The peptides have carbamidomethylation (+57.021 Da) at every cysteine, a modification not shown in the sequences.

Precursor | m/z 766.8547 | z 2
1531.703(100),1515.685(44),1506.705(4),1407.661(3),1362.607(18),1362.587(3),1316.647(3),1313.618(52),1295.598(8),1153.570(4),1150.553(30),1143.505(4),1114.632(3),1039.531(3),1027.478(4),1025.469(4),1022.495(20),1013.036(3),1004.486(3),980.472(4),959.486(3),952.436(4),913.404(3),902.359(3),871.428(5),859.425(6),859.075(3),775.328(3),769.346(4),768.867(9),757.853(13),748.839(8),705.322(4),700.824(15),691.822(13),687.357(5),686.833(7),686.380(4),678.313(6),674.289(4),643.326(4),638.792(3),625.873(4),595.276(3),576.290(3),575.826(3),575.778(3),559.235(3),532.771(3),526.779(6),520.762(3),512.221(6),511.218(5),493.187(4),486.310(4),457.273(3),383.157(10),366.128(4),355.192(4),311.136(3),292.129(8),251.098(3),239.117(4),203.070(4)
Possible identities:
1) GLSSYLHTYQYSN	confident, 99%
Modifications: none; Molecular formula: C69H97N17O23; Theoretical neutral mass: 1531.6943 Da; Precursor mass error: +0.3 ppm; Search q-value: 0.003; From protein: Aminopeptidase N (Anpep, P97449); Position in protein: 498-510; Termini: one end was not made by the enzyme
Peaks accounted for: b11 1313.618, b10 1150.553, b9 1022.495, b12²⁺ 700.824, b12-H2O²⁺ 691.822, p-H2O²⁺ 757.853, y3 383.157, b11-H2O 1295.598, b8 859.425, y4 511.218, y5 674.289, y3-NH3 366.128, y8 1025.469, y6 775.328, b9-H2O 1004.486, b10²⁺ 575.778, y11 1362.587

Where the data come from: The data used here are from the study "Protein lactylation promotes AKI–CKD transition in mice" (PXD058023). Sample organism: Mus musculus. Sample details: material: kidney. Proteins were cut into peptides with trypsin. What were the spectra measured on? timsTOF Pro. Fragment peaks have been charge-reduced to 1+ wherever their charge could be determined.